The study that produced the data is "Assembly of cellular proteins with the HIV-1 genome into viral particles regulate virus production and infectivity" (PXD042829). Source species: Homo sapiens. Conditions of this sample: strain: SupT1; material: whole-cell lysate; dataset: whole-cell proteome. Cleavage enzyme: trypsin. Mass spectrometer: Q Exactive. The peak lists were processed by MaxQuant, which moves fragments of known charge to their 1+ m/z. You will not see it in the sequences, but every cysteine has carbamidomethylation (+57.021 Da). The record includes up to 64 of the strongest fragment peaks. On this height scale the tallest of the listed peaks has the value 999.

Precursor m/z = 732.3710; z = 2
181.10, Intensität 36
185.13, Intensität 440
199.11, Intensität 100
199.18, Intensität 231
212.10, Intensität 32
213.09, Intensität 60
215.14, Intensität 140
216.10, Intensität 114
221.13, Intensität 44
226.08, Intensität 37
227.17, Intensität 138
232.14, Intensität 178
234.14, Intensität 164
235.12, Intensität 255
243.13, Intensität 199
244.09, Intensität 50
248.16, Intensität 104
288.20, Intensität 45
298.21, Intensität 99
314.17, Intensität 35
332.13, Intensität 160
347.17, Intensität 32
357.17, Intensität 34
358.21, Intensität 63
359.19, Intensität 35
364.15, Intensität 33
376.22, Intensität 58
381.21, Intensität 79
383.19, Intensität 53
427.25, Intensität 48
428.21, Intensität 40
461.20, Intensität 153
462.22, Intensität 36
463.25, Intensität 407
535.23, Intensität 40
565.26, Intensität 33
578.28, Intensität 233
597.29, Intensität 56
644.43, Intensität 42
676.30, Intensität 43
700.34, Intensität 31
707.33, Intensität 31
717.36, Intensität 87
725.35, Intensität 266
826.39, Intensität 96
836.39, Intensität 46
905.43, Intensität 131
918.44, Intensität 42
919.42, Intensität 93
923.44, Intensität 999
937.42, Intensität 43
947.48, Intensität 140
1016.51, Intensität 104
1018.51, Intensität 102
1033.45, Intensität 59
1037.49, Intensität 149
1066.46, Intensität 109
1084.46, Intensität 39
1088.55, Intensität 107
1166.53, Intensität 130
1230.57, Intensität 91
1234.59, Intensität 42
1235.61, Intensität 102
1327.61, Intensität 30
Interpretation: ALIQSMLEKCDR
P(correct): 90%
Elemental formula: C60H106N18O20S2
Monoisotopic mass: 1462.7272 Da
Error: +0.2 ppm
Intensity explained: 12%
Backbone bonds with an ion: 3 of 11
Measured neutral mass: 1462.727 Da
Annotation: b2 (185.13); y4 (578.28); y9 (1166.53); b3 (298.21)